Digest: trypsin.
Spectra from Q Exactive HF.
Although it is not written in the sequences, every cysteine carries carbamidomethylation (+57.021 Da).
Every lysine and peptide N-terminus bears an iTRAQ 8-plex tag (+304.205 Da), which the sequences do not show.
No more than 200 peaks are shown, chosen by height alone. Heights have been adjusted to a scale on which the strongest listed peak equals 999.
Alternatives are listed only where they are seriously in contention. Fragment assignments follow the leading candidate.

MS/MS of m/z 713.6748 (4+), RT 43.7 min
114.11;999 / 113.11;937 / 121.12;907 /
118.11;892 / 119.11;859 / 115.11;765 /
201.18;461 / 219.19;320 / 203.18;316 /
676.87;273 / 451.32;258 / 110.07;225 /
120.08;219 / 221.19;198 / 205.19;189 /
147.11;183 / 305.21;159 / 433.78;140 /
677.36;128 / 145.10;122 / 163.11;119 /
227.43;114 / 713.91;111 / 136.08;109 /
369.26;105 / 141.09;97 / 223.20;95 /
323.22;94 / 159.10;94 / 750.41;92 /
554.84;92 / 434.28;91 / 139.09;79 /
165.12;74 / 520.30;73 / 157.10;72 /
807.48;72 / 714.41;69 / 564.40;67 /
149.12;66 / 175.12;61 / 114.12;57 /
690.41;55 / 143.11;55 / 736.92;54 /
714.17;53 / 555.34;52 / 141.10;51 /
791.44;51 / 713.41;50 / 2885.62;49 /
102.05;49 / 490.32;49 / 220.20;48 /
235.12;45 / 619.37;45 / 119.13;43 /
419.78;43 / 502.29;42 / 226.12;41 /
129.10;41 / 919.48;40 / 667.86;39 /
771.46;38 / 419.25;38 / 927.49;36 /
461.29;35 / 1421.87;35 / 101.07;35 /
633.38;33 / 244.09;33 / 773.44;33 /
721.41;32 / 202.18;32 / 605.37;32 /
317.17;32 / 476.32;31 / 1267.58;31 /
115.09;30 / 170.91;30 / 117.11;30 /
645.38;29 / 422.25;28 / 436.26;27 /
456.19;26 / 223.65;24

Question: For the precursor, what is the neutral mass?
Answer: The neutral mass is 2850.670 Da, from (m/z − 1.00728) × 4.

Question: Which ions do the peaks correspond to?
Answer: y1 at 451.32, y2 at 564.40, y4 at 807.48, b1++ at 369.26, b2++ at 433.78, b3++ at 490.32, b4++ at 554.84, b5++ at 619.37, b6++ at 676.87, b7++ at 750.41, b6-H2O++ at 667.86, immonium E at 102.05, cleaved tag at 305.21, tag reporter at 113.11, tag reporter at 114.11, tag reporter at 114.12, tag reporter at 115.11, tag reporter at 117.11, tag reporter at 118.11, tag reporter at 119.11, tag reporter at 121.12, b2++ isotope at 434.28, b4++ isotope at 555.34

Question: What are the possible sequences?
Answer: KELEEDFIKNELK (99%)

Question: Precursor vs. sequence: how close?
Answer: m/z calculated: 713.6767. Resulting error: -2.7 ppm.

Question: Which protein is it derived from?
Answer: Coactosin-like protein (A0A8C2XV70), residues 287 to 299 (shared; other genes: 1).

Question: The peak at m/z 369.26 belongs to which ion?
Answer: Identity of m/z 369.26: b1++ - the first residue (K), charge 2+.

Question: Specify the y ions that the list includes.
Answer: y1, y2 and y4.